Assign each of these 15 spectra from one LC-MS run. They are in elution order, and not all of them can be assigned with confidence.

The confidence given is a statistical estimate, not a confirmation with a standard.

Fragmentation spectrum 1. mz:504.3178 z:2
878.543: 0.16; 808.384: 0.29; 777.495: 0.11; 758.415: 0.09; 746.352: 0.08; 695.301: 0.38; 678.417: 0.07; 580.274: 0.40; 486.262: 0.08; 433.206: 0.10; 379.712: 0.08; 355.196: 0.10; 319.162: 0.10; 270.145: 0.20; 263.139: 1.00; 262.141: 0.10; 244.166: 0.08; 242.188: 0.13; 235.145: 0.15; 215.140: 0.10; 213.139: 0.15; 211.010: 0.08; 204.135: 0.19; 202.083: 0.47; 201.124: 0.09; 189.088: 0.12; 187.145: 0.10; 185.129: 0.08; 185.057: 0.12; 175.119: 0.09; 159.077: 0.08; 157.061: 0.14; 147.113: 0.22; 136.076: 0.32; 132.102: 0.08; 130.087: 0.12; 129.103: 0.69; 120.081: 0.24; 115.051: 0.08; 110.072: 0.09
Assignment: KTVVLVGYK selected as M+1, probability 75%
Marked peaks: y1 = 147.113 | y6 = 678.417 | y7 = 777.495 | y8 = 878.543 | y1-H2O = 129.103 | y1-NH3 = 130.087 | imm Y = 136.076

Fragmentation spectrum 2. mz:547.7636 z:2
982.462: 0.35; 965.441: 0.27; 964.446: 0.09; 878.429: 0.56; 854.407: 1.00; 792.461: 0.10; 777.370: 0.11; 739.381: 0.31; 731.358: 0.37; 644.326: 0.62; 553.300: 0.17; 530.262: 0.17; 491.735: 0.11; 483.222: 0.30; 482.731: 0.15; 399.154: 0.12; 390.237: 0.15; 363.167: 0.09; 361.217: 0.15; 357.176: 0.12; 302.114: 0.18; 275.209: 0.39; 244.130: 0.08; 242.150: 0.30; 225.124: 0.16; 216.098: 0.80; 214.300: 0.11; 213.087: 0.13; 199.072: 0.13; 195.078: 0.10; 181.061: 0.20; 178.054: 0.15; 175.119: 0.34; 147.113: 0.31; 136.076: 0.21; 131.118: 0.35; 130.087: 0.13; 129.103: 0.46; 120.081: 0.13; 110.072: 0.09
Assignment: SQFSPGDEVK selected as M+1, probability 90%
Intensity explained: 38%
Marked peaks: y1 = 147.113 | y6 = 644.326 | y7 = 731.358 | y8 = 878.429 | b2 = 216.098 | b3 = 363.167 | y1-H2O = 129.103 | y1-NH3 = 130.087 | y7-H2O(2+) = 357.176 | b2-NH3 = 199.072 | int. PGDE = 399.154 | imm F = 120.081

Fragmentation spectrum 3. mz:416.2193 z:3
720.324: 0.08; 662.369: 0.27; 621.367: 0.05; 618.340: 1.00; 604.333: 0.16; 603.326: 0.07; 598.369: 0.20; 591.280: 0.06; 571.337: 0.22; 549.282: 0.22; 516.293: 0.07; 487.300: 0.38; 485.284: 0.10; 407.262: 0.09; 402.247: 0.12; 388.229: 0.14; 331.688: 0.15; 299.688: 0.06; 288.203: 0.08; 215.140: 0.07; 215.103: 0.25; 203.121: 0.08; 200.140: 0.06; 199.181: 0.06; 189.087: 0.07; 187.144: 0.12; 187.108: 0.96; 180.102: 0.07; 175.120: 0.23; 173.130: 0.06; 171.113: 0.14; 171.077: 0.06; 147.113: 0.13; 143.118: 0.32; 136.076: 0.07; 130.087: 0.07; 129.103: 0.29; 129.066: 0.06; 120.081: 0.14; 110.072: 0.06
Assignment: TDTTEKPLWR, probability 50%
Marked peaks: y1 = 175.120 | y4 = 571.337 | a2 = 189.087

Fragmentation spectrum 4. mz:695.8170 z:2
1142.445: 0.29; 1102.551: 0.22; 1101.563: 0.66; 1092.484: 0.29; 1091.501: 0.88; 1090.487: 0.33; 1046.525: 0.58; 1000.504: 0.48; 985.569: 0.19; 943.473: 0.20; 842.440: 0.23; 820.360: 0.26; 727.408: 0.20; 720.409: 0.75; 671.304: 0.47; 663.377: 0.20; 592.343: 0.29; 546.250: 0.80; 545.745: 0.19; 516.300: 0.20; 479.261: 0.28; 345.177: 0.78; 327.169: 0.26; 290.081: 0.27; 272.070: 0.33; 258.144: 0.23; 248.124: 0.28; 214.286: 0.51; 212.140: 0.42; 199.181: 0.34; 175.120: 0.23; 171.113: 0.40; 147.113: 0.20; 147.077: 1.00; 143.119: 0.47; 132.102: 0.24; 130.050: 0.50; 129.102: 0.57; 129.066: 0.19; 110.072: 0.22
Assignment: EC(cam)TGTDGRPDAVI, probability 99%
Intensity explained: 19%
Marked peaks: y1 = 132.102 | y7 = 727.408 | y8 = 842.440 | y9 = 943.473 | y10 = 1000.504 | y11 = 1101.563 | b2 = 290.081 | b2-H2O = 272.070 | b11-H2O = 1142.445

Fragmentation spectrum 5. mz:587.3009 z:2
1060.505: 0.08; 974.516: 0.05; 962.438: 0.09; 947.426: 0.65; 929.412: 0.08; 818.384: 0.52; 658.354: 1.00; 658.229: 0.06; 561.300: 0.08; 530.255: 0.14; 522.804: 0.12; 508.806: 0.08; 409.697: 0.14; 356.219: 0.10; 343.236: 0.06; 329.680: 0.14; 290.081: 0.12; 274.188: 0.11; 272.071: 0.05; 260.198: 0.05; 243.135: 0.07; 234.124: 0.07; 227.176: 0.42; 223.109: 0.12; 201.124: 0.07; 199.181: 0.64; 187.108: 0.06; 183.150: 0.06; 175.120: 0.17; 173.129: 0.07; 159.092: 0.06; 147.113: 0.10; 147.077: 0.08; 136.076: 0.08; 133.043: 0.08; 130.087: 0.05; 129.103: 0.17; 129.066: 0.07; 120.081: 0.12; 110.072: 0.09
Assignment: LLEC(cam)PSAEVR, probability 99%
Intensity explained: 70%
Marked peaks: y1 = 175.120 | y2 = 274.188 | y5 = 561.300 | y6 = 658.354 | y6(2+) = 329.680 | y7 = 818.384 | y7(2+) = 409.697 | y8 = 947.426 | y9 = 1060.505 | b2 = 227.176 | b3 = 356.219 | y8-H2O = 929.412 | a2 = 199.181 | int. LE = 243.135 | int. EC(cam)-H2O = 272.071 | int. EC(cam) = 290.081 | imm C(cam) = 133.043

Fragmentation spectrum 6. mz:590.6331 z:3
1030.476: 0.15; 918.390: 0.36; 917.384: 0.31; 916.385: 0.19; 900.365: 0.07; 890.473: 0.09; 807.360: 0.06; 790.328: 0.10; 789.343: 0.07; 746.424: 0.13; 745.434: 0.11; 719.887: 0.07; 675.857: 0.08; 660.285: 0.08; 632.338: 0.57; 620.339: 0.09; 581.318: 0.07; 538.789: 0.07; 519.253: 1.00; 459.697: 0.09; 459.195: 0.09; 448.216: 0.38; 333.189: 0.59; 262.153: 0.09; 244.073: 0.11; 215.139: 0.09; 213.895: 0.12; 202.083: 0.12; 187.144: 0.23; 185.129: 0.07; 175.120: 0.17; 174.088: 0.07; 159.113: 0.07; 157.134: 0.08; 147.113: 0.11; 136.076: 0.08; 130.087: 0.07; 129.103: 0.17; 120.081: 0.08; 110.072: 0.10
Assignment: NSEAQN(deam)GSGGILDHIKK selected as M+1, probability 50%
Marked peaks: y1 = 147.113 | y12(2+) = 620.339 | y14(2+) = 719.887 | b2 = 202.083 | y1-H2O = 129.103 | y1-NH3 = 130.087 | y13-NH3(2+) = 675.857 | a2 = 174.088 | imm H = 110.072

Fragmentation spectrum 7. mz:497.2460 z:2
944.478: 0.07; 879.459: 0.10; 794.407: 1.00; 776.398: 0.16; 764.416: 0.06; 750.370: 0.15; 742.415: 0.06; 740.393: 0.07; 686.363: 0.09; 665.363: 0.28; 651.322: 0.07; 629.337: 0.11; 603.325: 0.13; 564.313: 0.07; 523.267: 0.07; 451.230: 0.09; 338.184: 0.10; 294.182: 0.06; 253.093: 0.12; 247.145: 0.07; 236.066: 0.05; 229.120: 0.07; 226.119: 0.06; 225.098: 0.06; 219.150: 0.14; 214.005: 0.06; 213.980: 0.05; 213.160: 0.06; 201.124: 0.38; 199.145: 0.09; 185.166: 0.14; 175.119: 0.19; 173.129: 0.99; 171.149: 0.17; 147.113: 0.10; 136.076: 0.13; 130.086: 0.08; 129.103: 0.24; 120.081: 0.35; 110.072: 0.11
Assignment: DHFEGLFK selected as M+1, probability 55% / GSVM(ox)EWLR, probability 25%
Marked peaks, taking the likeliest candidate: y1 = 147.113 | y2 = 294.182 | y6 = 740.393 | b2 = 253.093 | y1-H2O = 129.103 | y1-NH3 = 130.086 | a2 = 225.098 | imm H = 110.072 | imm F = 120.081

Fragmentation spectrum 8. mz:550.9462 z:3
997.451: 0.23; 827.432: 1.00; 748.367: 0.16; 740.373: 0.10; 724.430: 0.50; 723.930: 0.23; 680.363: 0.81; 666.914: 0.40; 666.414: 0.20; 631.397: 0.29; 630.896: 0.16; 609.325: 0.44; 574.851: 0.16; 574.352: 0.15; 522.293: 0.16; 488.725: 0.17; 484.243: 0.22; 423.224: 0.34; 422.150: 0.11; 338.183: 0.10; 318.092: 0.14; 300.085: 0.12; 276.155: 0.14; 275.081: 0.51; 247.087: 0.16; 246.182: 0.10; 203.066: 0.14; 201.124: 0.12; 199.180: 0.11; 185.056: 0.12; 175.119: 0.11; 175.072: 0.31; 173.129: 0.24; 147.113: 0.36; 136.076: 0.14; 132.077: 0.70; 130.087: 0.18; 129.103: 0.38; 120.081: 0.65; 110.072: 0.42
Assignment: SLHVDITHWNDSVK, probability 90%
Intensity explained: 21%
Marked peaks: y1 = 147.113 | y2 = 246.182 | y6 = 748.367 | y12(3+) = 484.243 | b2 = 201.124 | b3 = 338.183 | y1-H2O = 129.103 | y1-NH3 = 130.087 | a2 = 173.129 | imm H = 110.072

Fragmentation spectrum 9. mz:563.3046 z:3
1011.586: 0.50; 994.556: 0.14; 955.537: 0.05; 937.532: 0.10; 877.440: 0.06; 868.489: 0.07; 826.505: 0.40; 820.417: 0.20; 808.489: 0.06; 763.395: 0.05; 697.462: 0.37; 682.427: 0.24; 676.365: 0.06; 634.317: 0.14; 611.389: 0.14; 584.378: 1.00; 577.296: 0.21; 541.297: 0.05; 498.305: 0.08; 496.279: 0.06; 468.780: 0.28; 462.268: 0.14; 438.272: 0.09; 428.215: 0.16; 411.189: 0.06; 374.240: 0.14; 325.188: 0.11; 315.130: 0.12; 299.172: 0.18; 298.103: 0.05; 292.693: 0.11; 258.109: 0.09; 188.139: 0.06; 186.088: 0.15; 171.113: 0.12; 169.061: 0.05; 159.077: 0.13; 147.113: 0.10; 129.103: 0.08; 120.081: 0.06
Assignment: IRDLLAE(cam)GSVDSLSR, probability 70%
Marked peaks: y4 = 462.268 | y5 = 577.296 | y6 = 676.365 | y7 = 763.395 | y8 = 820.417 | b4 = 498.305 | b5 = 611.389 | b6 = 682.427 | b7 = 868.489

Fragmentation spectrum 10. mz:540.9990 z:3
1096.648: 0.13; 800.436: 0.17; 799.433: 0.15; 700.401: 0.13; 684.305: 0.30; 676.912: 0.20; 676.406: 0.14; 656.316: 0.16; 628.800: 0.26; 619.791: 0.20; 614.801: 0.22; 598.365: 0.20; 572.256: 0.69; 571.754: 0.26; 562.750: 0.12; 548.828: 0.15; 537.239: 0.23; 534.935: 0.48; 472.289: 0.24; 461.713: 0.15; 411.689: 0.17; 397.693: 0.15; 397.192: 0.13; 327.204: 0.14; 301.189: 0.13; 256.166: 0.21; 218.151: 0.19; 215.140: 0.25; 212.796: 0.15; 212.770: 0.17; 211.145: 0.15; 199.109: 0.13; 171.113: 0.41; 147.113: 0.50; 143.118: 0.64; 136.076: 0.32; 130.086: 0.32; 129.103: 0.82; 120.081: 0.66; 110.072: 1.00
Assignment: AVVGVVAGGGRIDKPIL, probability 90%
Intensity explained: 18%
Marked peaks: y11 = 1096.648 | y11(2+) = 548.828 | y12(2+) = 598.365 | y14(2+) = 676.406 | b2 = 171.113 | b4 = 327.204 | a2 = 143.118 | y14(2+) isotope = 676.912

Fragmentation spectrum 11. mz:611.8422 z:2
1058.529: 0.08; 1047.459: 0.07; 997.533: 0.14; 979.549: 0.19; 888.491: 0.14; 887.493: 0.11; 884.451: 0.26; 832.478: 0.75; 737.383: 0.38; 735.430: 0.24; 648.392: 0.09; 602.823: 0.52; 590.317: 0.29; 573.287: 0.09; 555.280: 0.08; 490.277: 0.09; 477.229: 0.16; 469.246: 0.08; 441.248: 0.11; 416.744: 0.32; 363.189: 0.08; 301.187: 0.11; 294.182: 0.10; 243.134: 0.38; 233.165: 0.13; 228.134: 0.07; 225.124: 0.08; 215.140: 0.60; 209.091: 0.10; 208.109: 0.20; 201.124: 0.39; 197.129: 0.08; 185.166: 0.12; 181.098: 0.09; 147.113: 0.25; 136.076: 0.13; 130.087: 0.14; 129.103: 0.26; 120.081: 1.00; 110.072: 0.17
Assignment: EIFPSSSTLLK selected as M+1, probability 99%
Intensity explained: 58%
Marked peaks: y1 = 147.113 | y6 = 648.392 | y7 = 735.430 | y8 = 832.478 | y8(2+) = 416.744 | y9 = 979.549 | y9(2+) = 490.277 | b2 = 243.134 | y1-H2O = 129.103 | y1-NH3 = 130.087 | b2-H2O = 225.124 | b4-H2O = 469.246 | a2 = 215.140 | parent-NH3(2+) = 602.823 | int. PSSSTL = 573.287 | imm F = 120.081

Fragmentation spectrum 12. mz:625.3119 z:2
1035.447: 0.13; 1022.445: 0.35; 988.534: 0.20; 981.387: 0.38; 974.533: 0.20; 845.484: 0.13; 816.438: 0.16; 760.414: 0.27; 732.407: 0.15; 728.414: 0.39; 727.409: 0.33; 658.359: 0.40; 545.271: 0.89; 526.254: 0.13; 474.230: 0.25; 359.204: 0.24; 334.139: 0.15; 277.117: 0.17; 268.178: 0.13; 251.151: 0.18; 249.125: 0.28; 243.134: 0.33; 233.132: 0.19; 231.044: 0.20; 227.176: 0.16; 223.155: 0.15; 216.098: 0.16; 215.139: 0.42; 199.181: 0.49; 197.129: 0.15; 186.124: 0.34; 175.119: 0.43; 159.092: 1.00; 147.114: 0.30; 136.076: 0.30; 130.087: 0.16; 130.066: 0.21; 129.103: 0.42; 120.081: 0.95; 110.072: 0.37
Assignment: LLDAFYYESK selected as M+1, probability 50%
Marked peaks: y1 = 147.114 | y4 = 526.254 | y8 = 1022.445 | b2 = 227.176 | y1-H2O = 129.103 | y1-NH3 = 130.087 | a2 = 199.181 | int. DAF = 334.139 | imm F = 120.081 | imm Y = 136.076

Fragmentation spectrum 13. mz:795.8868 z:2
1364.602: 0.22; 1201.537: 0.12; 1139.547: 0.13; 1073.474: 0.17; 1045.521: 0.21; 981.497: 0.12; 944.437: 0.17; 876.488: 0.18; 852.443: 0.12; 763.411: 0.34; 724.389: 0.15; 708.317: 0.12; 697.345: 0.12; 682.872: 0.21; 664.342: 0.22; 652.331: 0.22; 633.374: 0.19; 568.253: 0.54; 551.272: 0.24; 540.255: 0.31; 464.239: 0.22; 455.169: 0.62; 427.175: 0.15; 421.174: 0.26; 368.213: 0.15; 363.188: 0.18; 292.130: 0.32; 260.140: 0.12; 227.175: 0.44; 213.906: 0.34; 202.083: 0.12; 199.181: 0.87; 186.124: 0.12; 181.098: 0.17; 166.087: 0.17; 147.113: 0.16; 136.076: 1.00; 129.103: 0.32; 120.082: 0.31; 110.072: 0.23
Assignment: LIYQEYETGKEAF, probability 99%
Intensity explained: 38%
Marked peaks: y1 = 166.087 | y6 = 652.331 | y8 = 944.437 | y9 = 1073.474 | y10 = 1201.537 | y11 = 1364.602 | b2 = 227.175 | a2 = 199.181 | int. YQE = 421.174 | imm F = 120.082 | imm Y = 136.076

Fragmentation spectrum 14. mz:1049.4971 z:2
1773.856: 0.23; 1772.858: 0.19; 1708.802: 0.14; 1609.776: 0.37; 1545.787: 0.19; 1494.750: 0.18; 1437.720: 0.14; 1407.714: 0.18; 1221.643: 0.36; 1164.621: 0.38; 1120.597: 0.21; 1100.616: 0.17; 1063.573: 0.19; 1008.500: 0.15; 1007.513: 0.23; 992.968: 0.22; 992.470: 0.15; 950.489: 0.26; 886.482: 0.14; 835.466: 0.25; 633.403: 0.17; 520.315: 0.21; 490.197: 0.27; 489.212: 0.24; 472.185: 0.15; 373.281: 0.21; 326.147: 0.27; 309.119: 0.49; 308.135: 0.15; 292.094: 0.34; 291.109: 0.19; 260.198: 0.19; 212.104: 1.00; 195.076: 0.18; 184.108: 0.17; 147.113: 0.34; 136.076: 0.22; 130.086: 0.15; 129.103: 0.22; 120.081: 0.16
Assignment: NPNYDSWTID(cam)SDIM(ox)LIK, probability 65%
Marked peaks: y1 = 147.113 | y2 = 260.198 | y3 = 373.281 | y4 = 520.315 | y5 = 633.403 | y7 = 835.466 | y8 = 1007.513 | y9 = 1120.597 | y10 = 1221.643 | y11 = 1407.714 | y12 = 1494.750 | y13 = 1609.776 | y14 = 1772.858 | y16(2+) = 992.470 | b2 = 212.104 | b3 = 326.147 | b4 = 489.212 | y1-H2O = 129.103 | y1-NH3 = 130.086 | y13-CH4SO = 1545.787 | b2-NH3 = 195.076 | b3-H2O = 308.135 | b3-NH3 = 309.119 | b4-NH3 = 472.185 | a2 = 184.108 | int. PNYD = 490.197 | imm Y = 136.076 | y16(2+) isotope = 992.968 | y14 isotope = 1773.856

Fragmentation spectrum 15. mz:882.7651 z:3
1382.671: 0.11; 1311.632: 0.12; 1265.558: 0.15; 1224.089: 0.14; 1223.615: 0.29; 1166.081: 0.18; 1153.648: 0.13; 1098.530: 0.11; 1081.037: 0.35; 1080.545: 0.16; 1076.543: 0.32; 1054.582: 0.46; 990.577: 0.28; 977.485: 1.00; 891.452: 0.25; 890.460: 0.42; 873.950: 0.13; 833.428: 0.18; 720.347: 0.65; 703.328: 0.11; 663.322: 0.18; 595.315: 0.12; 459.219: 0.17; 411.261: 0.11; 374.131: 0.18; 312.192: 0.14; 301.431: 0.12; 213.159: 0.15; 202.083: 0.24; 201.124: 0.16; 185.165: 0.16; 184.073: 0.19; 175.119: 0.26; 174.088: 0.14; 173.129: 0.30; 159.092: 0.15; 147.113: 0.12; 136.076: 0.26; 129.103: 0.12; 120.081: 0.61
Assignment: NSDGIWEVH(cam)GIASFVSGLGC(cam)NTIR, probability 25% / NSDGIWE(cam)VHGIASFVSGLGC(cam)NTIR, probability 10%
Marked peaks, taking the likeliest candidate: y1 = 175.119 | y5 = 663.322 | y6 = 720.347 | y7 = 833.428 | y8 = 890.460 | y9 = 977.485 | y10 = 1076.543 | y11 = 1223.615 | y19(2+) = 1080.545 | b2 = 202.083 | b4 = 374.131 | y6-NH3 = 703.328 | b2-H2O = 184.073 | a2 = 174.088 | imm F = 120.081 | imm W = 159.092 | y19(2+) isotope = 1081.037

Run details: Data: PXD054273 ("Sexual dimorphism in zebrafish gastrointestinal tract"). Species of origin: Danio rerio. Experimental condition: material: gastrointestinal tract. Protease for the digest: trypsin. Setup: Q Exactive HF, HCD.